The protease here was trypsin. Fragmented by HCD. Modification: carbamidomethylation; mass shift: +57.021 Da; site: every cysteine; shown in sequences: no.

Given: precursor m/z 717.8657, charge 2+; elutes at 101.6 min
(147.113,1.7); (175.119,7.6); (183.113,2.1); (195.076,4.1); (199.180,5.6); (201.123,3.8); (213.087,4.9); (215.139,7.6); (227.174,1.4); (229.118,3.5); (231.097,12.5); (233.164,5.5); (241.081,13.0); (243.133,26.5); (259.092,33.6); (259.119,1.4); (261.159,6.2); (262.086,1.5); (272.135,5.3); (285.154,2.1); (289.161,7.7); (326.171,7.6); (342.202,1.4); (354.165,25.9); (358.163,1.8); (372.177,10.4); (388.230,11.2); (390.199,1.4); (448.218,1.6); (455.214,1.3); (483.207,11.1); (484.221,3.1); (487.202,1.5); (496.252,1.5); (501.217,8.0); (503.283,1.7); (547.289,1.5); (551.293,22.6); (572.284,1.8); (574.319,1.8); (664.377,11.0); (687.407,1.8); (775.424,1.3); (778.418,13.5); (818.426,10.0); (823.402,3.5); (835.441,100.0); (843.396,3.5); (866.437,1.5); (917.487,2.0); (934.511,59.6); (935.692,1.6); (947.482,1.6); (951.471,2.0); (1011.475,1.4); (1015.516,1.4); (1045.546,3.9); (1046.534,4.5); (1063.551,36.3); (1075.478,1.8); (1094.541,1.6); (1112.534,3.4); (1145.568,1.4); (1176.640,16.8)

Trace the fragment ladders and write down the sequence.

Precursor at m/z 717.8657 and 2+, hence neutral mass 1433.717 Da.

Beginning at water plus a proton (19.018), read the y ions from the C-terminus:
y1 175.119: +156.101 = R
y2 289.161: +114.042 = N
y3 388.230: +99.069 = V
y4 551.293: +163.063 = Y
y5 664.377: +113.084 = L/I
y6 778.418: +114.041 = N
y7 835.441: +57.023 = G
y8 934.511: +99.070 = V
y9 1063.551: +129.040 = E
y10 1176.640: +113.089 = L/I
Between the last y ion and the whole peptide (MH+): 258.08 = a mass that would fit E + E

With a proton (1.007) as the starting point, the b ladder from the N-terminus reads:
b2 259.092: +258.085 = a mass that would fit E + E
b3 372.177: +113.085 = L/I
b4 501.217: +129.040 = E

Together the steps give <gap 258.085>LEVGNLYVNR, with each open stretch written as its mass. Read L as L or I.

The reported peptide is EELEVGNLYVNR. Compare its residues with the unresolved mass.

- EE: calculated 258.085, observed 258.085
Total: 1433.715 Da calculated, 1433.717 Da from the precursor.

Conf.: very high, 99%
Identified fragments:
y_7: 835.441
y_8: 934.511
y_9: 1063.551
b_2: 259.092
internal-EL: 243.133
b_3-H2O: 354.165
y_4: 551.293
y_10: 1176.640
y_6: 778.418
b_2-H2O: 241.081
a_2: 231.097
y_3: 388.230
b_4-H2O: 483.207
y_5: 664.377
b_3: 372.177
b_4: 501.217
y_2: 289.161
y_1: 175.119
internal-EL-CO: 215.139
y_2-NH3: 272.135
y_9-NH3: 1046.534
y_9-H2O: 1045.546
internal-EV-CO: 201.123
internal-EV: 229.118
internal-GNL: 285.154
y_8-NH3: 917.487
internal-GNLY: 448.218
internal-LEV: 342.202